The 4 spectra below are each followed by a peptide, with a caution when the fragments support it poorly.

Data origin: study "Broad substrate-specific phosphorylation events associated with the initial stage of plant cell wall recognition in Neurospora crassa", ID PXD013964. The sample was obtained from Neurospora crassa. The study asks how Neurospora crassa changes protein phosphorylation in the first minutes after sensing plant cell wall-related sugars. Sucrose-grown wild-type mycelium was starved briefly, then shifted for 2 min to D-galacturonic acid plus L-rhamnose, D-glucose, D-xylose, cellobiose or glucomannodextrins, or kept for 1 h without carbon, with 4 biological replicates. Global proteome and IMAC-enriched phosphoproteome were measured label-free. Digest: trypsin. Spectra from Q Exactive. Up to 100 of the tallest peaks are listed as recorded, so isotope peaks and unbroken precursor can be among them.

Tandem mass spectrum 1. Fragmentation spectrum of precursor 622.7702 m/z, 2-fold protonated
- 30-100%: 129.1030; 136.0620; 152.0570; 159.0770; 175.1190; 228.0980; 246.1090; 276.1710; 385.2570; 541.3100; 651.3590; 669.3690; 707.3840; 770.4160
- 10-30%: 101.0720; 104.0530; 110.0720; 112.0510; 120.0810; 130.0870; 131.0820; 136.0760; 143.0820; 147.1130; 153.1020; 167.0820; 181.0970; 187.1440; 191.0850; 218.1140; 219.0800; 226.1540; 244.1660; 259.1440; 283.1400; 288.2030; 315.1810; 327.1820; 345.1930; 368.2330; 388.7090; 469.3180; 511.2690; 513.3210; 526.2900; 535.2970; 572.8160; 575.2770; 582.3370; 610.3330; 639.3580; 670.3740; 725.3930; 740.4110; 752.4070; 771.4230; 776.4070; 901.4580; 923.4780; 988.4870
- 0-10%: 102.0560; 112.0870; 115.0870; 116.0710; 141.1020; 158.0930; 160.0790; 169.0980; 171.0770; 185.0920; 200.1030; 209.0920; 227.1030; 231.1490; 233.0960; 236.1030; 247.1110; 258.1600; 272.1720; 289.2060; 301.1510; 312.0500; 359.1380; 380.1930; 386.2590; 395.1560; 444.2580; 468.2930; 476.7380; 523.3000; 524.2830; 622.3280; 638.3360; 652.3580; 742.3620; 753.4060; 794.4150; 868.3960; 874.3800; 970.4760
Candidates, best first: {"TGSMTSS[+79.9663]QPLR": 0.90, "TGSMTS[+79.9663]SQPLR": 0.10}
Observed mass: 1243.526 Da
Residues the ladder does not order: T1-G2, T5-S7
Fragment matches for the first candidate: Imm-Q = 101.0720 | Imm-M = 104.0530 | Imm-R-NH3 = 112.0870 | a2 = 131.0820 | y1-NH3 = 158.0930 | b2 = 159.0770 | b2 isotope = 160.0790 | y1 = 175.1190 | a3 = 218.1140 | b3-H2O = 228.0980 | b3 = 246.1090 | b3 isotope = 247.1110 | y2 = 288.2030 | y2 isotope = 289.2060 | b4-H2O = 359.1380 | y3-NH3 = 368.2330 | y3 = 385.2570 | y3 isotope = 386.2590 | y4 = 513.3210 | y5-H3PO4 = 582.3370 | y6-H3PO4 = 669.3690 | y6-H3PO4 isotope = 670.3740 | y7-H3PO4 = 770.4160 | y7-H3PO4 isotope = 771.4230 | y7 = 868.3960 | y8-H3PO4 = 901.4580 | y9-H3PO4 = 988.4870

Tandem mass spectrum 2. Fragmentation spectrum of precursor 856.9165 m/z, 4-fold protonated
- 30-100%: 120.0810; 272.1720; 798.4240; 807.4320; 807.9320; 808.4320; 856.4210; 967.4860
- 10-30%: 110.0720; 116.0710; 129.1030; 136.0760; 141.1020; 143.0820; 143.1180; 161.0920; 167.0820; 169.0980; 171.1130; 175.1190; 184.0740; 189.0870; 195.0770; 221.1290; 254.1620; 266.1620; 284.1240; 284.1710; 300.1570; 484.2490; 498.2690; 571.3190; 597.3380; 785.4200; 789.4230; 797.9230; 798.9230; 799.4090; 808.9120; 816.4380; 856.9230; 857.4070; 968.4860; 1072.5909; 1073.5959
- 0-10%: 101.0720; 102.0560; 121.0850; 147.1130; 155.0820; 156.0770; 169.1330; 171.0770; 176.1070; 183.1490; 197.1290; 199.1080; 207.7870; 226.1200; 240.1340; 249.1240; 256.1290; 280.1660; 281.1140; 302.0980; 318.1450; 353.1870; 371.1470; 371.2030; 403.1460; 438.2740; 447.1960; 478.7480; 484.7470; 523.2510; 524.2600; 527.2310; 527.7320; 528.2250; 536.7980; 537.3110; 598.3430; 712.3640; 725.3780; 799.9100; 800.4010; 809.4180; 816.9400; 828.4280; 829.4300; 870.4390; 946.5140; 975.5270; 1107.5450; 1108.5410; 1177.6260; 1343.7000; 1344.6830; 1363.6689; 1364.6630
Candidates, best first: {"STFTDDAVVEALKS[+79.9663]PTKIPS[+79.9663]PLPASDVPEPR": 0.45, "STFT[+79.9663]DDAVVEALKS[+79.9663]PTKIPSPLPASDVPEPR": 0.10, "STFT[+79.9663]DDAVVEALKSPTKIPS[+79.9663]PLPASDVPEPR": 0.10, "STFTDDAVVEALKSPT[+79.9663]KIPS[+79.9663]PLPASDVPEPR": 0.05, "other": 0.30}
Observed mass: 3423.637 Da
Fragment matches for the first candidate: Imm-E = 102.0560 | Imm-F = 120.0810 | Imm-F isotope = 121.0850 | a2 = 161.0920 | b2-H2O = 171.0770 | y1 = 175.1190 | b2 = 189.0870 | y2-H2O = 254.1620 | internal PAS = 256.1290 | y2 = 272.1720 | internal VEA = 300.1570 | internal DDA = 302.0980 | b3-H2O = 318.1450 | internal TDDA = 403.1460 | y9^2+ = 484.2490 | y9^2+ isotope = 484.7470 | y4 = 498.2690 | y5 = 597.3380 | y5 isotope = 598.3430 | y6 = 712.3640 | y7 = 799.4090 | precursor^4+ = 856.9230 | y8 = 870.4390 | y9 = 967.4860 | y9 isotope = 968.4860 | y11 = 1177.6260 | y13-H3PO4 = 1343.7000

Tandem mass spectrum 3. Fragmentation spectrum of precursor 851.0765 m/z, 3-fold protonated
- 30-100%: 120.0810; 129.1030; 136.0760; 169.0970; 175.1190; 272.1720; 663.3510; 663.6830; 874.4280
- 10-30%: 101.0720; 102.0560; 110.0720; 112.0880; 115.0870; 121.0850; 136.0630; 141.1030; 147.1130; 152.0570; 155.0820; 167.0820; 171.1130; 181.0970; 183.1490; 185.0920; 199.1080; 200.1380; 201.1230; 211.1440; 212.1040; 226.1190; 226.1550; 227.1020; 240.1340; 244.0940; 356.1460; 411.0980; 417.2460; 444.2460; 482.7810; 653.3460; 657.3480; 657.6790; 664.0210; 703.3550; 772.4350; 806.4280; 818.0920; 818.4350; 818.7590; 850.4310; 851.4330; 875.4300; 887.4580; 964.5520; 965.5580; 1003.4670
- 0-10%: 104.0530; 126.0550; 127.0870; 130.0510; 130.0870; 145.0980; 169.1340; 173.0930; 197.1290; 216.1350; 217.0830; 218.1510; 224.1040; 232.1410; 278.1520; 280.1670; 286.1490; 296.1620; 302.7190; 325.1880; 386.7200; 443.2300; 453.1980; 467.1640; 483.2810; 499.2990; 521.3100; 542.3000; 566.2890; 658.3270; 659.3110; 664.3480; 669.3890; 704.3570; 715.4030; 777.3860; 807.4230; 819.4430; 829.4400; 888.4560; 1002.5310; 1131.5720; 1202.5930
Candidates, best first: {"RES[+79.9663]LLGNGTNNIAKEPSSADLER": 0.75, "RESLLGNGT[+79.9663]NNIAKEPSSADLER": 0.15}
Observed mass: 2550.208 Da
Fragment matches for the first candidate: Imm-E = 102.0560 | Imm-R-NH3 = 112.0880 | y1 = 175.1190 | b2 = 286.1490 | y3 = 417.2460 | y10^2+ = 566.2890 | y7 = 777.3860 | y8 = 874.4280 | y8 isotope = 875.4300 | y9 = 1003.4670 | y10 = 1131.5720 | y11 = 1202.5930

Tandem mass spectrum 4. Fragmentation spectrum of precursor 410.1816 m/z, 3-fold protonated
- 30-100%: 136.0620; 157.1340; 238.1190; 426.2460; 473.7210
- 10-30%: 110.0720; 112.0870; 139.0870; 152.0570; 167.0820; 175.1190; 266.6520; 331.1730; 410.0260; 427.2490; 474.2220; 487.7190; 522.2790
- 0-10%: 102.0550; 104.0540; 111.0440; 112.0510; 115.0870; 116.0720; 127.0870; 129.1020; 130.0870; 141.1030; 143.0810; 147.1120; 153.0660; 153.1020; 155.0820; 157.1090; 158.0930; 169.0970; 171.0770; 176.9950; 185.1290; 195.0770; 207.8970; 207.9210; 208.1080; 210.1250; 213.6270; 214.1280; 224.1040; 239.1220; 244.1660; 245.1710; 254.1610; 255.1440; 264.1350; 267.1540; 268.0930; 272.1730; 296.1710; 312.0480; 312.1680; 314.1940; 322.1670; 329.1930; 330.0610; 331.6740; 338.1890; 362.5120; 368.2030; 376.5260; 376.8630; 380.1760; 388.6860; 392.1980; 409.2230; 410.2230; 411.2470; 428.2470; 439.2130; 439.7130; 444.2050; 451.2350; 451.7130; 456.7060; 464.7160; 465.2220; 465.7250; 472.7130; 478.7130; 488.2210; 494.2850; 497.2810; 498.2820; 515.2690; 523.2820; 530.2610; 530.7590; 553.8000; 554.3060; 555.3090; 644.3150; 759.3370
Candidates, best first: {"AIS[+79.9663]TDESNRR": 0.98}
Observed mass: 1227.523 Da
Residues the ladder does not order: A1-I2, S7-R9
Fragment matches: Imm-E = 102.0550 | Imm-R-NH3 = 112.0870 | y1-H2O = 157.1090 | a2 = 157.1340 | y1-NH3 = 158.0930 | y1 = 175.1190 | b2 = 185.1290 | y4^2+ = 266.6520 | y4^2+ isotope = 267.1540 | y2-NH3 = 314.1940 | y5-H2O^2+ = 322.1670 | y5^2+ = 331.1730 | y5^2+ isotope = 331.6740 | y6-NH3^2+ = 380.1760 | y6^2+ = 388.6860 | y7^2+ = 439.2130 | y7^2+ isotope = 439.7130 | y8-H3PO4^2+ = 473.7210 | y8-H3PO4^2+ isotope = 474.2220 | y4-NH3 = 515.2690 | y9-H3PO4^2+ = 530.2610 | y9-H3PO4^2+ isotope = 530.7590 | y5-NH3 = 644.3150 | y6-NH3 = 759.3370